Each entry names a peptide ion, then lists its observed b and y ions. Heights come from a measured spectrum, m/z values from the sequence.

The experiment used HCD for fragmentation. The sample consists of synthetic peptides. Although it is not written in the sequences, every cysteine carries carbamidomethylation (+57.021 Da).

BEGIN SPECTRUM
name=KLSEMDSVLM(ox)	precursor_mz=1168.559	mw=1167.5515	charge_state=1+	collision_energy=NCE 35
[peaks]
- [166.053, 42] [y1]
- [242.186, 12] [b2]
- [279.137, 54] [y2]
- [329.218, 16] [b3]
- [458.261, 14] [b4]
- [589.301, 37] [b5]
- [704.328, 83] [b6]
- [791.360, 47] [b7]
- [890.429, 100] [b8]
- [1003.513, 65] [b9]
END SPECTRUM

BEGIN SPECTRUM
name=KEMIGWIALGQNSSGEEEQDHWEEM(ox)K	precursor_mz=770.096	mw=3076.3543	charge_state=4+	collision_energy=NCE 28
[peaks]
- [147.113, 30] [y1]
- [258.145, 11] [b2]
- [294.148, 18] [y2]
- [373.189, 17] [b6(2+)]
- [389.185, 18] [b3]
- [423.191, 10] [y3]
- [429.731, 17] [b7(2+)]
- [465.249, 28] [b8(2+)]
- [502.269, 29] [b4]
- [521.791, 7] [b9(2+)]
- [559.291, 29] [b5]
- [714.869, 8] [b13(2+)]
- [738.313, 15] [y5]
- [745.370, 87] [b6]
- [758.385, 12] [b14(2+)]
- [781.807, 38] [y12(2+)]
- [825.323, 48] [y13(2+)]
- [858.454, 60] [b7]
- [868.839, 61] [y14(2+)]
- [925.860, 52] [y15(2+)]
- [929.491, 100] [b8]
- [1018.400, 92] [y17(2+)]
- [1042.575, 26] [b9]
- [1074.942, 23] [y18(2+)]
- [1099.597, 15] [b10]
- [1110.461, 13] [y19(2+)]
END SPECTRUM

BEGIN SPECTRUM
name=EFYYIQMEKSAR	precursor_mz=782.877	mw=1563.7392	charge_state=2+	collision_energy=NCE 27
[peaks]
- [175.119, 10] [y1]
- [246.156, 7] [y2]
- [277.118, 48] [b2]
- [333.188, 18] [y3]
- [425.216, 4] [y7(2+)]
- [440.182, 52] [b3]
- [461.283, 20] [y4]
- [481.758, 15] [y8(2+)]
- [563.290, 35] [y9(2+)]
- [590.326, 24] [y5]
- [603.245, 24] [b4]
- [644.821, 70] [y10(2+)]
- [716.329, 11] [b5]
- [718.356, 22] [y11(2+)]
- [721.366, 49] [y6]
- [844.388, 4] [b6]
- [849.425, 100] [y7]
- [962.509, 77] [y8]
- [975.428, 2] [b7]
- [1104.471, 2] [b8]
- [1125.572, 54] [y9]
- [1288.635, 27] [y10]
- [1319.598, 2] [b10]
- [1390.635, 2] [b11]
END SPECTRUM

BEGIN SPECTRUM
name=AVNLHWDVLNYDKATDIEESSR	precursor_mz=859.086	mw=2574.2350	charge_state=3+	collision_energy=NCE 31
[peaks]
- [171.113, 19] [b2]
- [175.119, 11] [y1]
- [285.156, 63] [b3]
- [349.183, 13] [y3]
- [398.240, 11] [b4]
- [478.226, 18] [y4]
- [535.299, 33] [b5]
- [568.283, 34] [y10(2+)]
- [607.268, 18] [y5]
- [625.797, 6] [y11(2+)]
- [707.328, 10] [y12(2+)]
- [720.352, 48] [y6]
- [721.378, 31] [b6]
- [764.350, 18] [y13(2+)]
- [820.415, 22] [b14(2+)]
- [820.892, 21] [y14(2+)]
- [835.379, 38] [y7]
- [836.405, 32] [b7]
- [870.426, 16] [y15(2+)]
- [870.939, 11] [b15(2+)]
- [927.939, 29] [y16(2+)]
- [928.452, 40] [b16(2+)]
- [935.473, 40] [b8]
- [936.427, 82] [y8]
- [1007.464, 100] [y9]
- [1020.979, 48] [y17(2+)]
- [1048.557, 21] [b9]
- [1089.509, 48] [y18(2+)]
- [1135.559, 23] [y10]
- [1146.051, 8] [y19(2+)]
- [1162.600, 24] [b10]
- [1203.072, 7] [y20(2+)]
- [1250.586, 22] [y11]
- [1325.664, 7] [b11]
- [1440.691, 13] [b12]
- [1527.692, 8] [y13]
- [1640.776, 7] [y14]
END SPECTRUM

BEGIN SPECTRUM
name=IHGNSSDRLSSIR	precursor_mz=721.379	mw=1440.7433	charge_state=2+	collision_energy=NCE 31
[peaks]
- [175.119, 100] [y1]
- [251.150, 80] [b2]
- [288.203, 9] [y2]
- [308.172, 13] [b3]
- [366.230, 14] [y6(2+)]
- [422.215, 7] [b4]
- [462.267, 12] [y4]
- [575.351, 17] [y5]
- [577.781, 9] [b11(2+)]
- [596.307, 42] [y11(2+)]
- [664.837, 62] [y12(2+)]
- [711.306, 69] [b7]
- [731.452, 92] [y6]
- [867.407, 10] [b8]
- [1154.555, 11] [b11]
- [1267.639, 42] [b12]
END SPECTRUM

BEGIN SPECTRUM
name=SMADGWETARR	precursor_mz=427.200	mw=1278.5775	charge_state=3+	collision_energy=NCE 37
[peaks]
- [175.119, 68] [y1]
- [219.080, 15] [b2]
- [252.156, 9] [y4(2+)]
- [316.677, 5] [y5(2+)]
- [409.717, 6] [y6(2+)]
- [438.228, 100] [y7(2+)]
- [495.741, 17] [y8(2+)]
- [503.305, 8] [y4]
- [531.260, 44] [y9(2+)]
- [596.780, 4] [y10(2+)]
- [632.347, 10] [y5]
END SPECTRUM

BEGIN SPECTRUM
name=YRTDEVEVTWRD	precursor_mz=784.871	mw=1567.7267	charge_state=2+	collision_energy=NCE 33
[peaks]
- [290.146, 7] [y2]
- [320.172, 31] [b2]
- [476.225, 14] [y3]
- [536.246, 88] [b4]
- [547.262, 18] [b9(2+)]
- [577.273, 29] [y4]
- [665.289, 45] [b5]
- [676.341, 55] [y5]
- [703.339, 19] [y11(2+)]
- [718.352, 80] [b11(2+)]
- [764.357, 19] [b6]
- [805.384, 43] [y6]
- [893.400, 85] [b7]
- [904.452, 54] [y7]
- [992.468, 38] [b8]
- [1033.495, 100] [y8]
- [1093.516, 41] [b9]
- [1148.522, 26] [y9]
- [1249.570, 90] [y10]
- [1279.595, 15] [b10]
END SPECTRUM

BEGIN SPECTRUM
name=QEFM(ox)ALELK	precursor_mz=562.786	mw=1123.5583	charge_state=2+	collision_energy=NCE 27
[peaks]
- [147.113, 88] [y1]
- [258.108, 34] [b2]
- [260.197, 95] [y2]
- [360.702, 9] [y6(2+)]
- [389.239, 58] [y3]
- [405.177, 10] [b3]
- [434.236, 76] [y7(2+)]
- [502.324, 38] [y4]
- [573.361, 100] [y5]
- [720.396, 55] [y6]
- [867.464, 78] [y7]
- [996.507, 16] [y8]
END SPECTRUM

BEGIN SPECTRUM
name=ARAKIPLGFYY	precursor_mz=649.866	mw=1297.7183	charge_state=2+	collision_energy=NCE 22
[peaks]
- [182.081, 27] [y1]
- [345.145, 23] [y2]
- [477.798, 38] [b9(2+)]
- [540.362, 40] [b5]
- [559.329, 100] [b10(2+)]
- [750.498, 12] [b7]
- [759.371, 26] [y6]
- [807.520, 13] [b8]
- [954.588, 23] [b9]
END SPECTRUM

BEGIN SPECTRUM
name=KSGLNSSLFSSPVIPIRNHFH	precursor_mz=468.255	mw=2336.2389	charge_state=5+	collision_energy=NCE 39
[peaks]
- [137.081, 1] [b3(2+)]
- [156.077, 100] [y1]
- [216.134, 2] [b2]
- [250.645, 1] [b5(2+)]
- [273.156, 4] [b3]
- [294.161, 1] [b6(2+)]
- [303.145, 12] [y2]
- [307.500, 3] [y7(3+)]
- [386.240, 12] [b4]
- [410.568, 6] [y10(3+)]
- [412.220, 2] [y6(2+)]
- [440.204, 1] [y3]
- [460.746, 39] [y7(2+)]
- [500.283, 6] [b5]
- [517.288, 13] [y8(2+)]
- [554.247, 1] [y4]
- [566.822, 2] [y9(2+)]
- [587.315, 6] [b6]
- [613.328, 1] [y16(3+)]
- [615.349, 5] [y10(2+)]
- [658.865, 2] [y11(2+)]
- [674.347, 8] [b7]
- [702.381, 1] [y12(2+)]
- [710.348, 3] [y5]
- [787.431, 9] [b8]
- [823.432, 2] [y6]
- [920.485, 33] [y7]
- [1033.569, 4] [y8]
- [1132.637, 1] [y9]
- [1229.690, 1] [y10]
END SPECTRUM

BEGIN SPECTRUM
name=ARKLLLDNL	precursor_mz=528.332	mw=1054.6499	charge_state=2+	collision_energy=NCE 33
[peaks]
- [132.102, 29] [y1]
- [228.146, 7] [b2]
- [246.145, 27] [y2]
- [291.708, 7] [b5(2+)]
- [348.250, 18] [b6(2+)]
- [356.240, 7] [b3]
- [361.172, 7] [y3]
- [405.763, 57] [b7(2+)]
- [414.763, 2] [y7(2+)]
- [462.785, 21] [b8(2+)]
- [469.325, 20] [b4]
- [582.409, 55] [b5]
- [695.493, 66] [b6]
- [810.520, 100] [b7]
- [828.519, 3] [y7]
- [924.562, 24] [b8]
END SPECTRUM